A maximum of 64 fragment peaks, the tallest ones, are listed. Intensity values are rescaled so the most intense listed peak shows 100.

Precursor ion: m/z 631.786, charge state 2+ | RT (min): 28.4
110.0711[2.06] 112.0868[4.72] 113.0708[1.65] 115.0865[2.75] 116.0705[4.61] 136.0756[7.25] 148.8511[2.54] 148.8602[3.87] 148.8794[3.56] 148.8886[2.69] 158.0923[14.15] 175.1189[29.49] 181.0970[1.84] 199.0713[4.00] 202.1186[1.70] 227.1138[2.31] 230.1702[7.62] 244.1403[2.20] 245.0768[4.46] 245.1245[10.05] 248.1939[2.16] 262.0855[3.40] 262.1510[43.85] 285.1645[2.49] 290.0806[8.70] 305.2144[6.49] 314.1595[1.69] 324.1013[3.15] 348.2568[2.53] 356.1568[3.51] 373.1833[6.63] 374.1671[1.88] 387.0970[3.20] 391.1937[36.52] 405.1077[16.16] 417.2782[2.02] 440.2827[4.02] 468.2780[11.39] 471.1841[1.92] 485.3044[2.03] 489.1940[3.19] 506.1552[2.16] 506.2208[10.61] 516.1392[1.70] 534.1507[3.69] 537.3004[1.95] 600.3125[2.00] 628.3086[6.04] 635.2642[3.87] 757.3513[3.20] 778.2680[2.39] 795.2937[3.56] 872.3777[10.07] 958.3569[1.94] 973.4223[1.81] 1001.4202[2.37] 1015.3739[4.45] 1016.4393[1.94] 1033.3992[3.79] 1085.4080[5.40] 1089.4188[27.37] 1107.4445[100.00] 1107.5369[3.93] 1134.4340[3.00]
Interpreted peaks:
| m/z | ion |
|---|---|
| 175.1189 | y1 +R |
| 262.1510 | y2 +S |
| 391.1937 | y3 +E |
| 506.2208 | y4 +D |
| 635.2642 | y5 +E |
| 795.2937 | y6 +C(+57.02) |
| 468.2780 | b1 +(+304.21)-Y |
| 628.3086 | b2 +C(+57.02) |
| 757.3513 | b3 +E |
| 872.3777 | b4 +D |
| 1001.4202 | b5 +E |
| 158.0923 | y1-NH3 |
| 244.1403 | y2-H2O |
| 245.1245 | y2-NH3 |
| 373.1833 | y3-H2O |
| 374.1671 | y3-NH3 |
| 489.1940 | y4-NH3 |
| 778.2680 | y6-NH3 |
| 440.2827 | a1 |
| 600.3125 | a2 |
| 973.4223 | a5 |
| 245.0768 | internal ED |
| 262.0855 | internal C(+57.02)E-CO |
| 290.0806 | internal C(+57.02)E |
| 387.0970 | internal C(+57.02)ED-H2O |
| 405.1077 | internal C(+57.02)ED |
| 534.1507 | internal C(+57.02)EDE |
| 112.0868 | imm. R-NH3 |
| 136.0756 | imm. Y |
| 305.2144 | cleaved tag |
Match: (+304.21)-YC(+57.02)EDESR (confidence 0.99)
Mods: a TMTpro tag on the N-terminus and carbamidomethylation on C2; Elemental formula: C45[13C]7H80N12[15N]2O20S; Theoretical neutral mass: 1261.5570 Da; Intensity explained: 55%; Cleavages seen: 6 of 6; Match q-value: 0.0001; Taxon: Mus musculus; Observed mass: 1261.557 Da

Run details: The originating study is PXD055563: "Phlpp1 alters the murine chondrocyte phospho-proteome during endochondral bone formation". Sample species: Mus musculus. The protease here was trypsin. Run on Orbitrap Fusion Lumos.